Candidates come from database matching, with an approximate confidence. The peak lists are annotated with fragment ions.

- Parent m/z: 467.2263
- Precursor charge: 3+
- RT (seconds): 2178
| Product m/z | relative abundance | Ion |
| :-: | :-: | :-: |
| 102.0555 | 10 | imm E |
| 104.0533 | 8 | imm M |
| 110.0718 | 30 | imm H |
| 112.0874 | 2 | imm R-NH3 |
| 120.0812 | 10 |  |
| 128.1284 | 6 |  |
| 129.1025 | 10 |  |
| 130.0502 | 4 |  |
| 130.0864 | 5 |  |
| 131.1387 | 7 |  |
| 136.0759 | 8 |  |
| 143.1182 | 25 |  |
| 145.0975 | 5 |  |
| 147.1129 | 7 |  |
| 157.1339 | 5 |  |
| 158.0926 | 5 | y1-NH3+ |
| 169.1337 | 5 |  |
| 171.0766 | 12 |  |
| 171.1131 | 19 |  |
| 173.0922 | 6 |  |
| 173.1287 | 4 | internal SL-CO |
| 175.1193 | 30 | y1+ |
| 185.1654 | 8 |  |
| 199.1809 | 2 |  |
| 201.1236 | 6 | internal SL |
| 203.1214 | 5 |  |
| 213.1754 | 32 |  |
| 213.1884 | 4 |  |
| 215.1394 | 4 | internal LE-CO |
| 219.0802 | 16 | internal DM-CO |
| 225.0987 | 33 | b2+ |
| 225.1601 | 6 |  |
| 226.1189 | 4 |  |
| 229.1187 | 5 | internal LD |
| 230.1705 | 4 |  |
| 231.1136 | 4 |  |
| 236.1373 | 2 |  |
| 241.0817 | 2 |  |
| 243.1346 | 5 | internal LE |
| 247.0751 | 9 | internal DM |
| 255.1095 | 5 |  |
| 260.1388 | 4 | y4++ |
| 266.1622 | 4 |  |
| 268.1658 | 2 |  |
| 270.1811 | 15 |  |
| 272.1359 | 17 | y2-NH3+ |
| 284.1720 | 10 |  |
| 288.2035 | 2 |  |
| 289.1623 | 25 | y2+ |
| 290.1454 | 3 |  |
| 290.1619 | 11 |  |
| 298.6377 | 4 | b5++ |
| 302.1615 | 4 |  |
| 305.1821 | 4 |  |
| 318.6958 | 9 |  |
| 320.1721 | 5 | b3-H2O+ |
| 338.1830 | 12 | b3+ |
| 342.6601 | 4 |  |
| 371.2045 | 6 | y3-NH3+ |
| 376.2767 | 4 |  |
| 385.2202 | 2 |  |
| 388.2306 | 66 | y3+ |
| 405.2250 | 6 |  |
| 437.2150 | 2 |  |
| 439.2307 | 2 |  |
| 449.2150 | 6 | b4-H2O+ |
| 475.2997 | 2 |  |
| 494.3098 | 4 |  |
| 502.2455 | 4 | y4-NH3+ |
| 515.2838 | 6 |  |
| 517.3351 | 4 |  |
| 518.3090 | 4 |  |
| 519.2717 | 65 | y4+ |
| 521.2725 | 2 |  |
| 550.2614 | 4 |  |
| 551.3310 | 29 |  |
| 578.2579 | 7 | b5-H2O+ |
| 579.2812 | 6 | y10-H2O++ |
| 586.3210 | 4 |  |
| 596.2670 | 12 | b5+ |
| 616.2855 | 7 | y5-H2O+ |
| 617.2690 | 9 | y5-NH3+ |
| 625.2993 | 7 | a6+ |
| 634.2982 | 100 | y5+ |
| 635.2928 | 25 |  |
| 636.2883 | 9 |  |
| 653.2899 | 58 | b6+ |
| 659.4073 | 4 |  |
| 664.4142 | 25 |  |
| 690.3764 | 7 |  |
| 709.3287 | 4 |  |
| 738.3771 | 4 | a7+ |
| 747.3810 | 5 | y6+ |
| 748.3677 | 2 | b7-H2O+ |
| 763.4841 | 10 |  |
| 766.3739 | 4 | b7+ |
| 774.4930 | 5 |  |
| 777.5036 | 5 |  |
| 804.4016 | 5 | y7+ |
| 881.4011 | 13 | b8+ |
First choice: HSLEEGLDMVNR
Reliability: almost certain, 99%
Error: +0.6 ppm; Explained intensity: 58%; Cleavages seen: 9 of 11; Protein: PABIR family member 2 (PABIR2, Q7Z309); Residues: 57-68; Residues whose order the peaks leave open: H1-S2
Probably co-isolated: GLVLGPIHK [z=2] - 147.1129 y1+; 171.1131 b2+; 270.1811 b3+; 284.1720 y2+; 494.3098 y4+; 551.3310 y5+; 664.4142 y6+; 763.4841 y7+

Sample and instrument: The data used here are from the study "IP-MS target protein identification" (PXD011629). Sample conditions: material: SDS-PAGE gel band of immunoprecipitate; treatment: immunoprecipitation with monoclonal antibody; extract: antibody pull-down, in-gel digest. Protease: trypsin. Peptide fragmentation: HCD.